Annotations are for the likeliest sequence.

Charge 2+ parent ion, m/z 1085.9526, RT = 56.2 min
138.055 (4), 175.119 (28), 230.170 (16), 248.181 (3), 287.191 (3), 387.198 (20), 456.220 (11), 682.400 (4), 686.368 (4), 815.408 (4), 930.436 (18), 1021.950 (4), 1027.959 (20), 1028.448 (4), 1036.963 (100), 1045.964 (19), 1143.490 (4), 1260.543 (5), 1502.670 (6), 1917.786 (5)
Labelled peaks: y1 +R 175.119, y3 +PD 387.198, b1 +[TMT6plex]-G 287.191, b5 686.368, b6 +E 815.408, b7 +D 930.436, b11 1260.543, b13 +LE 1502.670, y4-H3PO4 456.220, y11-H3PO4 1143.490, prec-H3PO4++ 1036.963, cleaved tag 230.170
Peptide: [TMT6plex]-GPSSQEDESGGLEDS[Phospho]PDR
P(correct): 0.99
Mods: a TMT 6/10/11-plex tag on the N-terminus and phosphorylation on S15
Elemental formula: C80[13C]4H133N23[15N]O41P
Matched intensity: 78%
From protein: Band 4.1-like protein 1 (Epb41l1, Q9Z2H5)
Neutral mass: 2169.891 Da

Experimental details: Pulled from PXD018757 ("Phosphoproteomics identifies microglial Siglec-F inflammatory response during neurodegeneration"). Organism(s): Mus musculus. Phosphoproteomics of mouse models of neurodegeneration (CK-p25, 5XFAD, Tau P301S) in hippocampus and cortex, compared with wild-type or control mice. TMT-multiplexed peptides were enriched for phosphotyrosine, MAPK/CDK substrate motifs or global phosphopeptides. Sample conditions: method: TMT labelled, phosphopeptide enrichment, LC-MS/MS. Protease for the digest: trypsin. The spectra were recorded with HCD fragmentation.